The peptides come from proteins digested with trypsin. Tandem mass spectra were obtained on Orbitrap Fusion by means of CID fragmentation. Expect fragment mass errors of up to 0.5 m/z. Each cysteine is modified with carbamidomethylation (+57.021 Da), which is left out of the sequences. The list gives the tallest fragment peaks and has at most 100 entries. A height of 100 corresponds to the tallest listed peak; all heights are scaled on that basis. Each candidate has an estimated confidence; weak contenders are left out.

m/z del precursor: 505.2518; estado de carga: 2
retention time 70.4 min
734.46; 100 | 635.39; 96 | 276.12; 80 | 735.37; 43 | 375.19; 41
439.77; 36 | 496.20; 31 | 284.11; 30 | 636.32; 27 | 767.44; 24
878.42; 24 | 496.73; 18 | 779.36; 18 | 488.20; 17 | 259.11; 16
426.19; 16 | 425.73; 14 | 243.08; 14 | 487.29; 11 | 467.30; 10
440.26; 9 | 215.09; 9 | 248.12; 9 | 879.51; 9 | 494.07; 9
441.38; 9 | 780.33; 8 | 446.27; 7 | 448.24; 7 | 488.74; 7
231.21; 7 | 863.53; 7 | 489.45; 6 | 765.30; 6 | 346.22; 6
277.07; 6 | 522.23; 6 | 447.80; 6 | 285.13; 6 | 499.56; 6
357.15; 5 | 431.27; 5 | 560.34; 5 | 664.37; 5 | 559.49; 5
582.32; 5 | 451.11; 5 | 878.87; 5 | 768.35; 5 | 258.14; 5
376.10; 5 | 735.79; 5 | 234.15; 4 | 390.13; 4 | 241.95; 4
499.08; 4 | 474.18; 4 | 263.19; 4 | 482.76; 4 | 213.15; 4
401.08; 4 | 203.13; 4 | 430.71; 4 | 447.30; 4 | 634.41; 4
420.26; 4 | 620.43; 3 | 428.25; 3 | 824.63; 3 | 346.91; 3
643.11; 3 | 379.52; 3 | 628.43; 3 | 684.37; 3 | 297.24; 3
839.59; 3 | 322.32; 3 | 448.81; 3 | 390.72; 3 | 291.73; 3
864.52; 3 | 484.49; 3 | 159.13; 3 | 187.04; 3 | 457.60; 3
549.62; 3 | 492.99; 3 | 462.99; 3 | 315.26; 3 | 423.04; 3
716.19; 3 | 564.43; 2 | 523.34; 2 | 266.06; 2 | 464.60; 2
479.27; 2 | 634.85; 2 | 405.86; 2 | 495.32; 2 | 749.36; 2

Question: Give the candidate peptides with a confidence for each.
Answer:
* DCVFLVEK (very high)

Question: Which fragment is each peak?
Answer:
488.20	y4
635.39	y5
734.46	y6
522.23	b4
259.11	y2-NH3
248.12	a2
276.12	y2 or b2
375.19	b3 or y3
496.20	precursor-H2O++
523.34	b4 13C
636.32	y5 13C
735.37	y6 13C

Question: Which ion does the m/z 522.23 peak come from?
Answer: The signal at m/z 522.23 is annotated b4: the first 4 residues (DCVF), charge 1+.

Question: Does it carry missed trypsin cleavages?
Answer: No missed cleavages.

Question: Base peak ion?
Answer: Identity of m/z 734.46: y6 - the last 6 residues (VFLVEK), charge 1+.

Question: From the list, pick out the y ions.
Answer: y4, y5 and y6.